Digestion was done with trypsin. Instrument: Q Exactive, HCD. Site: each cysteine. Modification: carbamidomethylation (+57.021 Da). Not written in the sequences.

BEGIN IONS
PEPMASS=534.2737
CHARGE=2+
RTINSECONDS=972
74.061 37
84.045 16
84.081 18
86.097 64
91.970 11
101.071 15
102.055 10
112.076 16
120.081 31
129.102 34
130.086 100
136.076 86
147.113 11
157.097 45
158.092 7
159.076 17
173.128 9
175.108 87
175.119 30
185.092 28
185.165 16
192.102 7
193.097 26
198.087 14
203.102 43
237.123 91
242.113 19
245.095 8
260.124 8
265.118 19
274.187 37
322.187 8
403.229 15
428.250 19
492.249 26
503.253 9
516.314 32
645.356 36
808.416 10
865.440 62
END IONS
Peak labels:
74.061 → a1
84.045 → imm E-H2O
86.097 → imm L/I
102.055 → imm E
136.076 → imm Y
158.092 → y1-NH3
159.076 → internal-TG
175.108 → a2
175.119 → y1
185.092 → b2-H2O
203.102 → b2
242.113 → b3-H2O
260.124 → b3
274.187 → y2
403.229 → y3
516.314 → y4
645.356 → y5
808.416 → y6
865.440 → y7
Plausible peptides:
1) TTGYELEVR - almost certain, 99%
Error: +3.1 ppm | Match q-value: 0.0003 | Observed mass: 1066.533 Da